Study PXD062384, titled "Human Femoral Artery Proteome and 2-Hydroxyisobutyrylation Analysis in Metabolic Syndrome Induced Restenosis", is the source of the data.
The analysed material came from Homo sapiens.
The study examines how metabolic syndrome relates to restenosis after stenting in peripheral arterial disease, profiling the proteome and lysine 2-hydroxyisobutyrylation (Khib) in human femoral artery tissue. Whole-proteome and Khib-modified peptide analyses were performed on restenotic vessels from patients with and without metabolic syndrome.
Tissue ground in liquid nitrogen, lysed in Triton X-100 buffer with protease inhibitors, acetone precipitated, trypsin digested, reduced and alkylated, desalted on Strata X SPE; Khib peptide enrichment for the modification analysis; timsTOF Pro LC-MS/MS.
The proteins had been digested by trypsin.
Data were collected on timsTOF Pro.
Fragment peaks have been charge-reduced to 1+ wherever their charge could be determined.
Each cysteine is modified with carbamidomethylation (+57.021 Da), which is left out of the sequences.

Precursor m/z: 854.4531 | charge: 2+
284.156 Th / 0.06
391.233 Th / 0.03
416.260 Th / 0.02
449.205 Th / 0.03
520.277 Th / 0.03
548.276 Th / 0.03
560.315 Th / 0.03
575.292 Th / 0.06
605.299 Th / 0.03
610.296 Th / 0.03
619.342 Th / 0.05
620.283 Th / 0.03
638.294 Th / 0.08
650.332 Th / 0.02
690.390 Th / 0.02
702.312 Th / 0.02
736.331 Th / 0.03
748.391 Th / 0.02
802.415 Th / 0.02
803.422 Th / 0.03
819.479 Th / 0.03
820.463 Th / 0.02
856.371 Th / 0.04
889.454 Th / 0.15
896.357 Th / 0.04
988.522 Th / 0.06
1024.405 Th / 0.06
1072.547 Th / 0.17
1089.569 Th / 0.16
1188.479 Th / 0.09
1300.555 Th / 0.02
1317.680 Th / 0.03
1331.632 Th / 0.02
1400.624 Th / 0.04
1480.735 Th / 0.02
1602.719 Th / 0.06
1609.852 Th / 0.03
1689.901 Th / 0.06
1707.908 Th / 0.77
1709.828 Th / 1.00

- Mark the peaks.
  560.315 y5; 802.415 y7 +NQ; 889.454 y8 +S; 988.522 y9 +V; 1089.569 y10 +T; 1317.680 y12 +EV; 1480.735 y13 +Y; 391.233 b3 +VKY; 520.277 b4 +E; 619.342 b5 +V; 1072.547 y10-17; 650.332 y12-18(2+); 1707.908 parent

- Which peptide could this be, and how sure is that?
  VKYEVTVSNQGQSLR, secure, 99%

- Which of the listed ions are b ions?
  b3, b4 and b5.

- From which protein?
  Integrin alpha-7 (ITGA7, Q13683), residues 884 to 898.